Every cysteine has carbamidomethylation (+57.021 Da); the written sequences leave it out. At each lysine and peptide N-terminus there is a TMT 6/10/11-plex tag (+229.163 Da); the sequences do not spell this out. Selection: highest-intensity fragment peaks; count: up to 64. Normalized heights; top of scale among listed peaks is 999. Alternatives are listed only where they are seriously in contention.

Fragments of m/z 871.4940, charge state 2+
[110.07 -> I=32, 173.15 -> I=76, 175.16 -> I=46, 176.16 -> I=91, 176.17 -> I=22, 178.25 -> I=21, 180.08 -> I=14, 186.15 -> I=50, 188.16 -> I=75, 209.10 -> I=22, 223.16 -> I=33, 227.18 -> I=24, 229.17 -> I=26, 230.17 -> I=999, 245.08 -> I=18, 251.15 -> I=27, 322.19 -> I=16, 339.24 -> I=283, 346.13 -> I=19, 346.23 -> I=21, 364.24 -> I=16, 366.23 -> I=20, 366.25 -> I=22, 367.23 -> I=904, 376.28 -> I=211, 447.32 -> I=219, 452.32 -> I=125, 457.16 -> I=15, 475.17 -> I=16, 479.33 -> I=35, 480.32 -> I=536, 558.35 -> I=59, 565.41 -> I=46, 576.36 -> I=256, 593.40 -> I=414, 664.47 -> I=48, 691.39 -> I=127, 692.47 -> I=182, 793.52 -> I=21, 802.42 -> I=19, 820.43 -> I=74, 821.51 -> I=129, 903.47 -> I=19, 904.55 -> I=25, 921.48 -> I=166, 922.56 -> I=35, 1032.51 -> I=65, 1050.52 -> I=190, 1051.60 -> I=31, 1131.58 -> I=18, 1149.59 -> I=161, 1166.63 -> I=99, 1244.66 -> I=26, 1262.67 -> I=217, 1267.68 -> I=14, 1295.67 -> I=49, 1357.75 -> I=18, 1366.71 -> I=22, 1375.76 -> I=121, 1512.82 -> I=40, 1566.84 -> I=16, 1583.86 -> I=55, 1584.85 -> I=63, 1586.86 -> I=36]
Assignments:
376.28	y1 +K
447.32	y2 +A
576.36	y3 +E
691.39	y4 +D
820.43	y5 +E
921.48	y6 +T
1050.52	y7 +E
1149.59	y8 +V
1262.67	y9 +L
1375.76	y10 +I
367.23	b1 +H
480.32	b2 +I
593.40	b3 +L
692.47	b4 +V
821.51	b5 +E
922.56	b6 +T
1051.60	b7 +E
1166.63	b8 +D
1295.67	b9 +E
1366.71	b10 +A
558.35	y3-H2O
802.42	y5-H2O
903.47	y6-H2O
1032.51	y7-H2O
1131.58	y8-H2O
1244.66	y9-H2O
1357.75	y10-H2O
904.55	b6-H2O
339.24	a1
452.32	a2
565.41	a3
664.47	a4
793.52	a5
1267.68	a9
227.18	internal IL
245.08	internal ED
346.13	internal TED
475.17	internal ETED
110.07	H immonium
230.17	whole tag
Suggested sequence: HILVETEDEAK, near certain
Modified residues: only the fixed ones; Chemical formula: C71[13C]8H130N16[15N]2O25; Theoretical neutral mass: 1740.9664 Da; Error: +4.1 ppm; Intensity explained: 88%; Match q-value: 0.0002; Protein match: peptidylprolyl isomerase (Dhaf_0132, B8FZB8); Position in protein: 177-187

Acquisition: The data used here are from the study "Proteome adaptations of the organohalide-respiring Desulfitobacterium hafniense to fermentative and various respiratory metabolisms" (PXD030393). The sample derives from Desulfitobacterium hafniense DCB-2. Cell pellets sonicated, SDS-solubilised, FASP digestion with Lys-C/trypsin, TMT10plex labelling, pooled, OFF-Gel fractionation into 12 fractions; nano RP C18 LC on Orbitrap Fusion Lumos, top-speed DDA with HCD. Conditions of this sample: strain: DCB-2; material: cells; extract: OFF-Gel peptide fraction; fraction: 02. Protein cleavage by trypsin. For these measurements the instrument was Orbitrap Fusion Lumos and fragmentation was done by HCD.